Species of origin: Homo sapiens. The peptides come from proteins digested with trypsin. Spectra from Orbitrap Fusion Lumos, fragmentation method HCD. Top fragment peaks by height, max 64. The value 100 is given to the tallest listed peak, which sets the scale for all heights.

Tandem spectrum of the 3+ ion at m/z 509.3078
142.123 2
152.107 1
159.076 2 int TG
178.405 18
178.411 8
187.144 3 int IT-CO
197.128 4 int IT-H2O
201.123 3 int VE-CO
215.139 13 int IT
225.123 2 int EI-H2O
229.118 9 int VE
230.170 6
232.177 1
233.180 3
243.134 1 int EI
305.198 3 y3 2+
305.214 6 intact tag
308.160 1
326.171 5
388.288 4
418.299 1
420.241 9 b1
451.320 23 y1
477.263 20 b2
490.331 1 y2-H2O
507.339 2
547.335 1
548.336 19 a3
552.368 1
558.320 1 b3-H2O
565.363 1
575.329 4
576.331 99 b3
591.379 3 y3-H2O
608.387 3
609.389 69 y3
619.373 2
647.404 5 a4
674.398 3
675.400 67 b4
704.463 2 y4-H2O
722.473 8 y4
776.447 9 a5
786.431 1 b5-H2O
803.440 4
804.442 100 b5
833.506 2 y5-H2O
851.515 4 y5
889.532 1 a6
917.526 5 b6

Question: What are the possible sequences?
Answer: [TMTpro]-DGVVEITGK[TMTpro]
Estimated confidence: near certain, 99%

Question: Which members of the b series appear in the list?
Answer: b1, b2, b3, b4, b5 and b6.

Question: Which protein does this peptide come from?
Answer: Heat shock protein beta-1 (HSPB1, P04792), residues 115 to 123.

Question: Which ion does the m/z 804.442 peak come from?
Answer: m/z 804.442 corresponds to b5, i.e. the first 5 residues (DGVVE), charge 1+.